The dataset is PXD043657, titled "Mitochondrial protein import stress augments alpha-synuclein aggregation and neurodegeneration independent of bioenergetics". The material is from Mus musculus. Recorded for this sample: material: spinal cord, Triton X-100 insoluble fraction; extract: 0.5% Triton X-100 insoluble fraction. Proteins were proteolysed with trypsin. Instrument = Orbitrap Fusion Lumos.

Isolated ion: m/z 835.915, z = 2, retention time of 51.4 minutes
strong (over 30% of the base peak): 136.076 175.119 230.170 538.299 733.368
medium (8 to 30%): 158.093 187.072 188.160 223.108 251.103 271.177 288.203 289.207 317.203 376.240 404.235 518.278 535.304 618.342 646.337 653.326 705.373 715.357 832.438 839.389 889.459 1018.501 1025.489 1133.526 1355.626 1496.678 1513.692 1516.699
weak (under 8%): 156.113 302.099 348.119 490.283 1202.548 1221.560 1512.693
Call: (+229.16)-SSNQSVGEDSYLR
Confidence: very strong
Runners-up: none
Modifications: a TMT 6/10/11-plex tag on the N-terminus
Bonds covered: 11 of 12
Protein match: SURP and G-patch domain-containing protein 2 (Sugp2, Q8CH09)
Position in protein: 89-101
Protein's organism: Mus musculus
Order taken from the database: S10-Y11
Fragment ions: 175.119 (y1); 288.203 (y2); 538.299 (y4); 653.326 (y5); 839.389 (y7); 1025.489 (y9); 317.203 (b1); 404.235 (b2); 518.278 (b3); 646.337 (b4); 733.368 (b5); 832.438 (b6); 889.459 (b7); 1018.501 (b8); 1133.526 (b9); 158.093 (y1-17); 271.177 (y2-17); 715.357 (b5-18); 1202.548 (b10-18); 289.207 (a1); 376.240 (a2); 490.283 (a3); 618.342 (a4); 705.373 (a5); 187.072 (int(GE)); 223.108 (int(SY-28)); 251.103 (int(SY)); 302.099 (int(GED)); 136.076 (imm(Y)); 230.170 (cleaved tag)